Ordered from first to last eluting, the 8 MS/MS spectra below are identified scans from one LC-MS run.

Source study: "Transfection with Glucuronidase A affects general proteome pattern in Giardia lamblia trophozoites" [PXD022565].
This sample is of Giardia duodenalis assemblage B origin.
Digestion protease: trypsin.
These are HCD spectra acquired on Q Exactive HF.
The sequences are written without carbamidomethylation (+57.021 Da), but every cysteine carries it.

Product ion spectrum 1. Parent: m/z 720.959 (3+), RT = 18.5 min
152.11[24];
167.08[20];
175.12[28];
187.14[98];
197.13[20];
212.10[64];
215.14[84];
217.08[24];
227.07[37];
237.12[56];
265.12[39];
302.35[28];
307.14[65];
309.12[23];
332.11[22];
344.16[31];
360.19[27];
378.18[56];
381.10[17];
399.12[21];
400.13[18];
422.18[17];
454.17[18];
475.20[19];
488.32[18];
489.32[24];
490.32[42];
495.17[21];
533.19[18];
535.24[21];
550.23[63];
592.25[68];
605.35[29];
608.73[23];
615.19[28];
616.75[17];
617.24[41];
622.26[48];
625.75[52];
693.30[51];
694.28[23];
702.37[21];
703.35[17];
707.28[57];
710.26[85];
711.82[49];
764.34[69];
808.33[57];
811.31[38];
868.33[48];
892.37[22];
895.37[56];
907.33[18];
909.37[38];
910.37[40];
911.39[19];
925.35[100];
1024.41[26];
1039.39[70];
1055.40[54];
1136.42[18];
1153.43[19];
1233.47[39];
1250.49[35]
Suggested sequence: LTYTDDSNPNNGGTCGDACK picked at isotope +1
Estimated confidence: 99%
Bond coverage: 11 of 19 | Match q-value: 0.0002
What each peak is: {"307.14": "y2", "378.18": "y3", "550.23": "y5", "710.26": "y6", "811.31": "y7", "868.33": "y8", "925.35": "y9", "1039.39": "y10", "1153.43": "y11", "1250.49": "y12", "625.75": "y12^2", "215.14": "b2", "910.37": "b8", "475.20": "y4-18", "907.33": "y9-18", "454.17": "y9-18^2", "1136.42": "y11-17", "1233.47": "y12-17", "616.75": "y12-18^2", "617.24": "y12-17^2", "197.13": "b2-18", "360.19": "b3-18", "892.37": "b8-18", "187.14": "a2", "212.10": "NP internal", "217.08": "TD internal", "237.12": "TY-28 internal", "265.12": "TY internal", "332.11": "TDD internal", "495.17": "YTDD internal"}

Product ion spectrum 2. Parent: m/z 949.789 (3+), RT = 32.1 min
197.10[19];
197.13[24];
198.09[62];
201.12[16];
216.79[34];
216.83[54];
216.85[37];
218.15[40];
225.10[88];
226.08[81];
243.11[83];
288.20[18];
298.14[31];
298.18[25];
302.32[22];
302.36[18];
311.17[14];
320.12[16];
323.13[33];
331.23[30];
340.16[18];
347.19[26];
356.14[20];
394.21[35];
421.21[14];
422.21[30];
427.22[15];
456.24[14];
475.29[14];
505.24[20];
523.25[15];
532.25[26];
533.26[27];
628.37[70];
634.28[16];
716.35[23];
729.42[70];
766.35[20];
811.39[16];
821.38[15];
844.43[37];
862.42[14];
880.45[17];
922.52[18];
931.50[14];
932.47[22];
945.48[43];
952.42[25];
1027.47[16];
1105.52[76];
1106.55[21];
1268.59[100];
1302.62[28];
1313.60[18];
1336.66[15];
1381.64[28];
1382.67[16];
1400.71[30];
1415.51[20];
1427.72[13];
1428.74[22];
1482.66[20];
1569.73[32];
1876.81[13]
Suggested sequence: QNPVTEVDKEHSTIYCTDTPAEIAK picked at isotope +1
Estimated confidence: 99%
Bond coverage: 12 of 24 | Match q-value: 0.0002
What each peak is: {"218.15": "y2", "331.23": "y3", "628.37": "y6", "729.42": "y7", "844.43": "y8", "945.48": "y9", "1105.52": "y10", "1268.59": "y11", "1381.64": "y12", "1569.73": "y14", "1302.62": "y23^2", "243.11": "b2", "340.16": "b3", "201.12": "y2-17", "225.10": "b2-18", "226.08": "b2-17", "323.13": "b3-17", "421.21": "b4-18", "422.21": "b4-17", "523.25": "b5-17", "862.42": "b15-18^2", "197.13": "PV internal", "298.14": "PAE internal", "298.18": "PVT internal", "311.17": "NPV internal", "427.22": "PVTE internal"}

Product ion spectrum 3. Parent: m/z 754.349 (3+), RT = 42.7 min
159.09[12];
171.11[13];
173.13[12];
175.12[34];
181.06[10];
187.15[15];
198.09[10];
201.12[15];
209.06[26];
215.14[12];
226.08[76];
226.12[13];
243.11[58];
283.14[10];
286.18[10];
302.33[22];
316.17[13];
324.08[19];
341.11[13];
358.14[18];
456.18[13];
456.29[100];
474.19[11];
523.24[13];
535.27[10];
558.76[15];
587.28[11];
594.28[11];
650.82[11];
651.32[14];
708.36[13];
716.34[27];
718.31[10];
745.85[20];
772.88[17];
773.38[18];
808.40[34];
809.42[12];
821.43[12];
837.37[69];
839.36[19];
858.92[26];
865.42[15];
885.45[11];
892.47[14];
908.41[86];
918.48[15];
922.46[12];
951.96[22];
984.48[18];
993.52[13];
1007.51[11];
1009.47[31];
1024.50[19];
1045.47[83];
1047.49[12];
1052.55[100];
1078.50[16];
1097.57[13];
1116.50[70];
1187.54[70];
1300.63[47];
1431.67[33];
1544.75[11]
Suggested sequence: NQDGETALMLAAHAGNMSLCR picked at isotope +1
Estimated confidence: 99%
Bond coverage: 14 of 20 | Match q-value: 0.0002
What each peak is: {"175.12": "y1", "535.27": "y4", "837.37": "y7", "908.41": "y8", "1045.47": "y9", "523.24": "y9^2", "1116.50": "y10", "558.76": "y10^2", "1187.54": "y11", "594.28": "y11^2", "1300.63": "y12", "650.82": "y12^2", "1431.67": "y13", "716.34": "y13^2", "1544.75": "y14", "772.88": "y14^2", "808.40": "y15^2", "858.92": "y16^2", "951.96": "y18^2", "1009.47": "y19^2", "243.11": "b2", "358.14": "b3", "226.08": "b2-17", "341.11": "b3-17", "173.13": "SL-28 internal", "201.12": "SL internal", "286.18": "TAL internal", "316.17": "ALM internal", "651.32": "y12^2 13C", "773.38": "y14^2 13C"}

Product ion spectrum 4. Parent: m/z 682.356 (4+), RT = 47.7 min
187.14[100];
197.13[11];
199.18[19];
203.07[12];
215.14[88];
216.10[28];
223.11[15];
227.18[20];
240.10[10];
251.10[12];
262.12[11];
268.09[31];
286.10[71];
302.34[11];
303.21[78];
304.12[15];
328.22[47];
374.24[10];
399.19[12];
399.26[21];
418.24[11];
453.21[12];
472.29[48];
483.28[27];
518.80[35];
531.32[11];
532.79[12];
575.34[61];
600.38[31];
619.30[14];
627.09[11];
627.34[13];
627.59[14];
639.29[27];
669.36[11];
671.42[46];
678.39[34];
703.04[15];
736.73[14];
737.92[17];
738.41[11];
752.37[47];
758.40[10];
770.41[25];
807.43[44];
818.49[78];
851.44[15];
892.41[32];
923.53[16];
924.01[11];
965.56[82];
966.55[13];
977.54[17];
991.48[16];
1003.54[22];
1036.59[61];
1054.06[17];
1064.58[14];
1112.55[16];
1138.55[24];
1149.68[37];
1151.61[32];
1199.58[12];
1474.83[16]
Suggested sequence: DSTLTTTCGSVKPIISSGIEFIDKR picked at isotope +1
Estimated confidence: 99%
Bond coverage: 16 of 24 | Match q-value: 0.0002
What each peak is: {"303.21": "y2", "418.24": "y3", "531.32": "y4", "678.39": "y5", "807.43": "y6", "977.54": "y8", "1064.58": "y9", "532.79": "y9^2", "1151.61": "y10", "1474.83": "y13", "737.92": "y13^2", "923.53": "y17^2", "1003.54": "y18^2", "669.36": "y18^3", "1054.06": "y19^2", "703.04": "y19^3", "736.73": "y20^3", "770.41": "y21^3", "203.07": "b2", "304.12": "b3", "619.30": "b6", "286.10": "b3-18", "399.19": "b4-18"}

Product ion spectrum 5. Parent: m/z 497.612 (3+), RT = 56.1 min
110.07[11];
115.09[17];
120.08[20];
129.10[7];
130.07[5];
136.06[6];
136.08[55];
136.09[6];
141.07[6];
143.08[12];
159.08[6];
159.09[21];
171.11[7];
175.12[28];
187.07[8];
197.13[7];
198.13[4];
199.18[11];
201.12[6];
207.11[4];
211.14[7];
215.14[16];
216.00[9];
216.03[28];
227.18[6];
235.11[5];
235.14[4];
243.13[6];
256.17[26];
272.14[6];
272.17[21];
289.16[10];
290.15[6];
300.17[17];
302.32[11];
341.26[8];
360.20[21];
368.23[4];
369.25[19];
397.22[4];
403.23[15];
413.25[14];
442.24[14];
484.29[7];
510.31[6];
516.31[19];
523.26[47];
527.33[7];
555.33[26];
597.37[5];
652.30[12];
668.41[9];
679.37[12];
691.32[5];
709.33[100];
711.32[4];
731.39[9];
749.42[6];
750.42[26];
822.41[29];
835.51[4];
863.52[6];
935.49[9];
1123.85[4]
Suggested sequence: AALIWIIGEYANR picked at isotope +1
Estimated confidence: 99%
Bond coverage: 11 of 12 | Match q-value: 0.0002
What each peak is: {"175.12": "y1", "289.16": "y2", "360.20": "y3", "523.26": "y4", "652.30": "y5", "709.33": "y6", "822.41": "y7", "935.49": "y8", "143.08": "b2", "256.17": "b3", "369.25": "b4", "555.33": "b5", "668.41": "b6", "272.14": "y2-17", "691.32": "y6-18", "115.09": "a2", "341.26": "a4", "527.33": "a5", "159.08": "GE-28 internal", "171.11": "IG internal", "187.07": "GE internal", "199.18": "LI-28 internal", "207.11": "YA-28 internal", "227.18": "LI internal", "235.11": "YA internal", "272.17": "IW-28 internal", "300.17": "IW internal", "413.25": "LIW internal", "484.29": "ALIW internal", "136.08": "imm. Y", "159.09": "imm. W"}

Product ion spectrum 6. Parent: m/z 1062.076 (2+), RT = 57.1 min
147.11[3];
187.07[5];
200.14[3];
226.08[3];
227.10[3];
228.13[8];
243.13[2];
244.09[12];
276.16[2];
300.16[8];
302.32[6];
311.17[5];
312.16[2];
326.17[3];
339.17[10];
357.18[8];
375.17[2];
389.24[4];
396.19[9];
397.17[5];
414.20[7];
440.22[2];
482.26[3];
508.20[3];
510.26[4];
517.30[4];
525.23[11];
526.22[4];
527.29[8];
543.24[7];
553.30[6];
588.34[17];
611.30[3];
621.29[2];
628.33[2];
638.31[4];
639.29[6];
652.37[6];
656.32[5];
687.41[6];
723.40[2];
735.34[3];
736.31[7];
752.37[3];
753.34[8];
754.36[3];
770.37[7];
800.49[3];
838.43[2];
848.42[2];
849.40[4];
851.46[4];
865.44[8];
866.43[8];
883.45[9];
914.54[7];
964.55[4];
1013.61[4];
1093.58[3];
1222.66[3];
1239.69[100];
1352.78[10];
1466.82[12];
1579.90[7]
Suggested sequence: ENLGELNIPEVNLVAQLEK picked at isotope +1
Estimated confidence: 99%
Bond coverage: 16 of 18 | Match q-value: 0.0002
What each peak is: {"147.11": "y1", "276.16": "y2", "389.24": "y3", "517.30": "y4", "588.34": "y5", "687.41": "y6", "800.49": "y7", "914.54": "y8", "1013.61": "y9", "1239.69": "y11", "1352.78": "y12", "1466.82": "y13", "1579.90": "y14", "244.09": "b2", "357.18": "b3", "414.20": "b4", "543.24": "b5", "656.32": "b6", "770.37": "b7", "883.45": "b8", "1222.66": "y11-17", "226.08": "b2-18", "339.17": "b3-18", "396.19": "b4-18", "397.17": "b4-17", "525.23": "b5-18", "526.22": "b5-17", "638.31": "b6-18", "639.29": "b6-17", "752.37": "b7-18", "753.34": "b7-17", "865.44": "b8-18", "866.43": "b8-17", "628.33": "a6", "187.07": "GE internal", "200.14": "NL-28 internal", "227.10": "PE internal", "228.13": "NL internal", "243.13": "EL internal", "300.16": "LGE internal", "326.17": "PEV internal", "440.22": "PEVN internal", "553.30": "PEVNL internal"}

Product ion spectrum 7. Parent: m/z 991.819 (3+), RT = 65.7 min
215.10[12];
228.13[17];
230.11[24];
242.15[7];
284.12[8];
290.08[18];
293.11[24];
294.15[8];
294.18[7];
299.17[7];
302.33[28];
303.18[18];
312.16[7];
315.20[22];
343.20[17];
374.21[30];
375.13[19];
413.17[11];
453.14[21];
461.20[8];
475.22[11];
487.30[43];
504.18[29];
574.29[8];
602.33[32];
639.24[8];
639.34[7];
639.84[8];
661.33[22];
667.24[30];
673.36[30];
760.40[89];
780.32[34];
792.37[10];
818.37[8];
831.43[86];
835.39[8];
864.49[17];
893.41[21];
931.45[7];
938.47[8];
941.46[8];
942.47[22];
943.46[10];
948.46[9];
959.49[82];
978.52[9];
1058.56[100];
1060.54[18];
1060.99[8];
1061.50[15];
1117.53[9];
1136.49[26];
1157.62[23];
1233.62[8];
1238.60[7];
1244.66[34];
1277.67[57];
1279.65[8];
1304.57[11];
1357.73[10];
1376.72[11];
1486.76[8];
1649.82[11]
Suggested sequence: DVCEYLLNESVYELSVVQASADIAQR picked at isotope +2
Estimated confidence: 99%
Bond coverage: 19 of 25 | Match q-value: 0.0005
What each peak is: {"303.18": "y2", "374.21": "y3", "487.30": "y4", "602.33": "y5", "673.36": "y6", "760.40": "y7", "831.43": "y8", "959.49": "y9", "1058.56": "y10", "1157.62": "y11", "1244.66": "y12", "1357.73": "y13", "215.10": "b2", "375.13": "b3", "504.18": "b4", "667.24": "b5", "780.32": "b6", "893.41": "b7", "1136.49": "b9", "942.47": "y9-17", "1304.57": "b11-18", "639.24": "a5", "228.13": "LN internal", "230.11": "ASA internal", "290.08": "CE internal", "293.11": "EY internal", "299.17": "VQA internal", "453.14": "CEY internal"}

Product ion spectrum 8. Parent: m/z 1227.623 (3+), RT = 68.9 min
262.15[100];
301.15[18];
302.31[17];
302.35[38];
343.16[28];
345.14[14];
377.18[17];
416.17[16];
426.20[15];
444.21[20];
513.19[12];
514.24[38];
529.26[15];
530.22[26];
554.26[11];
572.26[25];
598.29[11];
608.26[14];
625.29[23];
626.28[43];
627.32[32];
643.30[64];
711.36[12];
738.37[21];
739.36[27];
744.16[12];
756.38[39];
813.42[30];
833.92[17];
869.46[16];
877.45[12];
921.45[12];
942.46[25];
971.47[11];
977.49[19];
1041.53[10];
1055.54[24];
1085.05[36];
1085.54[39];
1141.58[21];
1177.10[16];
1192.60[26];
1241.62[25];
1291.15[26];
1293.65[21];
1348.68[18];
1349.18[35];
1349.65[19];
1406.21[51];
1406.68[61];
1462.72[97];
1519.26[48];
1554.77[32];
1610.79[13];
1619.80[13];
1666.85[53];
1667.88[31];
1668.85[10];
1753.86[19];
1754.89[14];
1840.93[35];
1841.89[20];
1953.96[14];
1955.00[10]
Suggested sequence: LNDTQAILDDVEALSQLSSPYLTHLESVIHDSR picked at isotope +1
Estimated confidence: 99%
Bond coverage: 26 of 32 | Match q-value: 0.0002
What each peak is: {"262.15": "y2", "377.18": "y3", "514.24": "y4", "627.32": "y5", "813.42": "y7", "942.46": "y8", "1055.54": "y9", "1192.60": "y10", "1293.65": "y11", "1666.85": "y14", "833.92": "y14^2", "1753.86": "y15", "877.45": "y15^2", "1840.93": "y16", "1953.96": "y17", "977.49": "y17^2", "1041.53": "y18^2", "1085.05": "y19^2", "1141.58": "y20^2", "1177.10": "y21^2", "1241.62": "y22^2", "1291.15": "y23^2", "1348.68": "y24^2", "1406.21": "y25^2", "1462.72": "y26^2", "1519.26": "y27^2", "1554.77": "y28^2", "343.16": "b3", "444.21": "b4", "572.26": "b5", "643.30": "b6", "756.38": "b7", "869.46": "b8", "426.20": "b4-18", "554.26": "b5-18", "625.29": "b6-18", "626.28": "b6-17", "738.37": "b7-18", "739.36": "b7-17", "301.15": "TQA internal", "345.14": "DTQ internal", "416.17": "DTQA internal", "1349.18": "y24^2 13C"}